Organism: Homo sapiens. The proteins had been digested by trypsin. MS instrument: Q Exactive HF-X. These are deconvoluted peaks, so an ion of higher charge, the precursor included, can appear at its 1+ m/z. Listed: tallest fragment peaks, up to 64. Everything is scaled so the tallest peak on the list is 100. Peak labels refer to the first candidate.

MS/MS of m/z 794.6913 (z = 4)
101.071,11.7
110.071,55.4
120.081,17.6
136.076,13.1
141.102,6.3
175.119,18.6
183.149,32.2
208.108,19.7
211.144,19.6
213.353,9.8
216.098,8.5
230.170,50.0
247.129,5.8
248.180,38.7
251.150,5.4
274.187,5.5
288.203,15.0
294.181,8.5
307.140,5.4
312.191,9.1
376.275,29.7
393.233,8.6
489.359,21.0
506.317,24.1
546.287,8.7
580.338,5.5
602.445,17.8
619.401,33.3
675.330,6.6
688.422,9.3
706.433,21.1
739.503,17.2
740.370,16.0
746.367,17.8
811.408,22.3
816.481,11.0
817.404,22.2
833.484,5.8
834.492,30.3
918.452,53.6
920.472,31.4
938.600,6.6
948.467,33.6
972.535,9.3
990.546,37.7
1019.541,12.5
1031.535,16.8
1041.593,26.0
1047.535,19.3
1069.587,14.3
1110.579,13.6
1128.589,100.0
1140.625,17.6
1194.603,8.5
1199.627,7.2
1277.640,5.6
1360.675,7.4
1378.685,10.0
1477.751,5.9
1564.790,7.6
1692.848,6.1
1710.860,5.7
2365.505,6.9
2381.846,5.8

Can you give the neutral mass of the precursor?
3174.736 Da, from (m/z − 1.00728) × 4.

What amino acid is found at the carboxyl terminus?
That is lysine (K).

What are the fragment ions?
101.07	immonium Q
110.07	immonium H
120.08	immonium F
230.17	whole tag
376.28	y1
489.36	y2
580.34	b4
602.45	y3
739.50	y4
740.37	b5
811.41	b6
920.47	a7
938.60	y6
948.47	b7
1019.54	a8
1047.54	b8
1110.58	b19-H2O^2
1194.60	b9
1277.64	b10-H2O
1378.69	b11-H2O
1477.75	b12-H2O
1564.79	b13-H2O
1692.85	b14-H2O
1710.86	b14

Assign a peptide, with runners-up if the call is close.
* [TMT6plex]-AAAHC[Carbamidomethyl]AHVFTTVSQITAIEAQHLLK[TMT6plex] (prob. 99%)

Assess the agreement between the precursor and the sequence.
The calculated m/z equals 794.6917; accordingly, the error equals -0.5 ppm.

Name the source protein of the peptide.
Glycogen [starch] synthase, muscle (GYS1, P13807), residues 247 to 271.